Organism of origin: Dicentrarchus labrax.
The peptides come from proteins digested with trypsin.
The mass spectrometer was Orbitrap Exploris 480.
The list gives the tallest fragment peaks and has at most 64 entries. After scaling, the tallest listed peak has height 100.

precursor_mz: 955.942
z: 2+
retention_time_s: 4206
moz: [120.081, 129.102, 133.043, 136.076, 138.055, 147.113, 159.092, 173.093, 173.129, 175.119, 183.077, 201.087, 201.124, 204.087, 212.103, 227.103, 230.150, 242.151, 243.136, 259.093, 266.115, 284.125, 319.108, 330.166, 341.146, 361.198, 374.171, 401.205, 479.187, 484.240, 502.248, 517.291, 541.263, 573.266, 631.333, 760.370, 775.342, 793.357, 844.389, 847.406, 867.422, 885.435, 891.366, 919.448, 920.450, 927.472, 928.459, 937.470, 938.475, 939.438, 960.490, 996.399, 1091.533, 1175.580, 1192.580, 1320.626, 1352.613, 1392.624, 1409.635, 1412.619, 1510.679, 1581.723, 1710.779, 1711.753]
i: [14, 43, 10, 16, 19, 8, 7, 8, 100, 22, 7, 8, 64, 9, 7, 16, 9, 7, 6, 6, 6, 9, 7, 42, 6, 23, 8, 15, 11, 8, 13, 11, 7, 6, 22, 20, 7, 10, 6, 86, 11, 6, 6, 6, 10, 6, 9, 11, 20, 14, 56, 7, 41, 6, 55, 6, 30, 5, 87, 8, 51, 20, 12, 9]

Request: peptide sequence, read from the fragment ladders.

The precursor m/z of 955.942 at charge 2+ translates to a neutral mass of 1909.869 Da.

Take water plus a proton (19.018) as the start and read the y series from the C-terminus:
y1 175.119: +156.101 = R
y2 361.198: +186.079 = W
y? 517.291: +156.093 = possibly R, or G + V (order not shown)
y? 631.333: +114.042 = N
y? 760.370: +129.037 = E
y? 847.406: +87.036 = S
y? 960.490: +113.084 = L/I
y? 1091.533: +131.043 = M
y? 1192.580: +101.047 = T
y? 1352.613: +160.033 = C(+57.02)
y? 1409.635: +57.022 = G
y? 1510.679: +101.044 = T
y? 1581.723: +71.044 = A
y? 1710.779: +129.056 = E
Last y -> MH+ (whole peptide): 200.10 = possibly A + E, or L/I + S, or T + V (order not shown)

b ladder, starting at 1.007 for a proton, read from the N-terminus:
b2 201.124: +200.117 = possibly L/I + S, or T + V (order not shown)
b3 330.166: +129.042 = E
b4 401.205: +71.039 = A
b5 502.248: +101.043 = T

Combined: <200.117>EATGC[Carbamidomethyl]TMLSEN<156.093>WR. These steps give only the mass of each gap. Leu and Ile weigh the same, so both are written L.

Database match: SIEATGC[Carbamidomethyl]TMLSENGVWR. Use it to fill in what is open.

- SI: calculated 200.116, observed 200.117
- GV: calculated 156.090, observed 156.093
Calculated mass 1909.866 Da; observed 1909.869 Da.

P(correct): 99%
Ion assignments:
  175.119 y(1)
  361.198 y(2)
  517.291 y(4)
  631.333 y(5)
  760.370 y(6)
  847.406 y(7)
  960.490 y(8)
  1091.533 y(9)
  1192.580 y(10)
  1352.613 y(11)
  1409.635 y(12)
  1510.679 y(13)
  1581.723 y(14)
  1710.779 y(15)
  201.124 b(2)
  330.166 b(3)
  401.205 b(4)
  502.248 b(5)
  484.240 b(5)-H2O
  541.263 b(6)-H2O
  173.129 a(2)
  173.093 internal-AT
  183.077 internal-EA-H2O
  201.087 internal-EA
  243.136 internal-IE
  319.108 internal-TGC[Carbamidomethyl]
  133.043 immonium C(cam)
  159.092 immonium W